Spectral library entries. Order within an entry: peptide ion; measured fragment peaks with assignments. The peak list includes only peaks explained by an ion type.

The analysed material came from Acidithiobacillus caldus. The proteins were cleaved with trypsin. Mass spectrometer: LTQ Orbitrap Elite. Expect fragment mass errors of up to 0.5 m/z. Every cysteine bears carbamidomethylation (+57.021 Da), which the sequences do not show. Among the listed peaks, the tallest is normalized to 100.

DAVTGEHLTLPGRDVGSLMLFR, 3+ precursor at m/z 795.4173
258.02(4%) <a3>
322.10(3%) <y2>
359.17(4%) <a4>
369.09(6%) <b4-H2O>
387.16(7%) <b4>
435.25(3%) <y3>
573.29(7%) <b6>
605.00(15%) <y16+++>
666.72(18%) <y18+++>
674.42(83%) <y12++ or b13++>
700.79(57%) <y19+++>
730.93(31%) <y13++>
733.43(51%) <y20+++>
781.45(63%) <y14++ or b15++>
837.99(40%) <y15++>
906.55(85%) <y16++>
922.53(25%) <y8>
971.04(22%) <y17++>
999.57(100%) <y18++>
1019.58(28%) <y9-H2O or b10-H2O>
1050.11(80%) <y19++>
1096.54(14%) <b21-H2O++>
1099.62(13%) <y20++>
1105.60(9%) <b21++>
Estimated confidence: firm, 99%

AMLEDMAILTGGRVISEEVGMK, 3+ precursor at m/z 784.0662
316.14(7%) <b3>
416.22(5%) <y4-H2O>
445.25(6%) <b4>
560.35(6%) <b5>
563.36(5%) <y5>
631.42(25%) <y12++>
681.96(22%) <y13++>
717.09(35%) <y20+++>
738.47(36%) <y14++>
762.47(54%) <b7>
795.02(26%) <y15++>
875.50(19%) <b8>
892.54(30%) <y8>
893.55(9%) <y8 13C>
896.06(23%) <y17++>
953.58(33%) <y18++>
988.53(12%) <b9>
1018.07(76%) <y19++>
1074.63(100%) <y20++>
1089.62(8%) <b10>
1090.67(7%) <b10 13C>
1128.63(3%) <b11-H2O>
Estimated confidence: firm, 99%

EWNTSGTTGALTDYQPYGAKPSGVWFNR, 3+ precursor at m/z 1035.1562
412.20(9%) <b3-H2O>
513.20(49%) <b4-H2O>
545.87(11%) <y9++>
600.15(13%) <b5-H2O>
739.93(66%) <y13++>
794.92(11%) <y14-H2O++>
885.50(13%) <y15++>
943.02(32%) <y16++>
993.59(65%) <y17++>
1050.08(44%) <y18++>
1085.53(25%) <y19++>
1114.15(100%) <y20++>
1164.65(54%) <y21++>
1215.13(27%) <y22++>
1243.66(67%) <y23++>
1287.19(73%) <y24++>
1394.89(8%) <y26++>
1461.67(8%) <y13-NH3>
1608.77(10%) <b15-NH3>
1609.80(7%) <b15-NH3 13C>
Estimated confidence: firm, 99%

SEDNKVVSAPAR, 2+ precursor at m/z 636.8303
343.19(20%) <y3>
414.21(23%) <y4>
446.13(9%) <b4>
471.27(32%) <y9++>
501.26(64%) <y5>
502.34(10%) <y5 13C>
528.78(21%) <y10++>
557.23(15%) <b5-NH3>
574.23(13%) <b5>
600.34(100%) <y6>
601.36(36%) <y6 13C>
627.84(35%) <parent-H2O++>
673.31(33%) <b6>
674.27(12%) <b6 13C>
699.42(59%) <y7>
700.46(26%) <y7 13C>
755.36(3%) <b7-NH3>
756.31(2%) <b7-NH3 13C>
772.40(26%) <b7>
773.36(7%) <b7 13C>
827.51(8%) <y8>
828.46(5%) <y8 13C>
902.40(4%) <a9>
930.50(5%) <b9>
Estimated confidence: firm, 99%

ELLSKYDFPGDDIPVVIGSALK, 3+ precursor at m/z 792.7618
442.36(18%) <y9++>
475.29(4%) <y5>
476.30(1%) <y5 13C>
588.49(5%) <y6>
687.54(8%) <y7>
690.91(22%) <b12++ or y14++>
738.42(9%) <b13-H2O++>
747.42(23%) <b13++>
883.63(100%) <y9>
884.63(44%) <y9 13C>
996.60(14%) <y10 or b8>
1011.19(4%) <y19++>
1111.72(3%) <y11>
1380.66(3%) <b12>
1381.64(1%) <b12 13C>
1475.71(3%) <b13-H2O>
1476.69(2%) <b13-H2O 13C>
1493.72(5%) <b13>
1494.73(5%) <b13 13C>
Estimated confidence: firm, 99%